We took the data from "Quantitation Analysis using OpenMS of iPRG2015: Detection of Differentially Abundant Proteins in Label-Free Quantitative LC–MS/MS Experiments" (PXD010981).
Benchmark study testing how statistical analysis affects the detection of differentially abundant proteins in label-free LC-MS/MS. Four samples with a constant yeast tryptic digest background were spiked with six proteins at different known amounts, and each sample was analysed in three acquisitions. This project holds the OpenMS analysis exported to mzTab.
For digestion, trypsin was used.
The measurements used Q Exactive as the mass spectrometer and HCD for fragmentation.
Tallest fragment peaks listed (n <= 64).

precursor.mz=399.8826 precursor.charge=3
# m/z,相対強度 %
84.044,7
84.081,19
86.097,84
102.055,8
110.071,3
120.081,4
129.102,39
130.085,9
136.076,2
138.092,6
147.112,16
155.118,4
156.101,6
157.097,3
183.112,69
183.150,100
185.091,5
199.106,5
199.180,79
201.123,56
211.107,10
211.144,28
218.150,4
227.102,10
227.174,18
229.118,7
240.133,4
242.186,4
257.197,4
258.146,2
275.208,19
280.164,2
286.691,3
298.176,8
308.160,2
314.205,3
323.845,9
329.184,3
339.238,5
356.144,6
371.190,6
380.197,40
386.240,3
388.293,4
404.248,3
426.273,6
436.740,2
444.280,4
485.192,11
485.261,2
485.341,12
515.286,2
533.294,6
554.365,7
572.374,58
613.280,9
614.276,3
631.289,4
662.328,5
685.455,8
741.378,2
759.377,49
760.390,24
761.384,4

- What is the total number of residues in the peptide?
  The peptide is 10 residues long.

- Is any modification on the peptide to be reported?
  No, none.

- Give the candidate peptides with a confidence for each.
  EVPIPEEEKK, probability 0.99

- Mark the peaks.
  - 86.097: imm L/I
- 201.123: a2
- 759.377: y6
- 380.197: y6 2+
- 129.102: y1-H2O
- 84.081: imm K-NH3
- 275.208: y2
- 147.112: y1
- 211.107: b2-H2O
- 130.085: y1-NH3
- 323.845: y8 3+
- 613.280: internal PEEEK
- 102.055: a1
- 298.176: a3
- 84.044: imm E-H2O
- 229.118: b2
- 356.144: internal PEE
- 533.294: y4
- 371.190: y6-H2O 2+
- 662.328: y5
- 257.197: y2-H2O
- 386.240: y3-H2O
- 404.248: y3
- 258.146: y4-H2O 2+
- 515.286: y4-H2O
- 308.160: b3-H2O
- 436.740: y7 2+
- 741.378: y6-H2O
- 485.261: y8 2+
Likely also present: LISPLKK (2+, m/z 399.77): b2 227.174, b3 314.205, y3 388.293, y4 485.341, y5 572.374, y6 685.455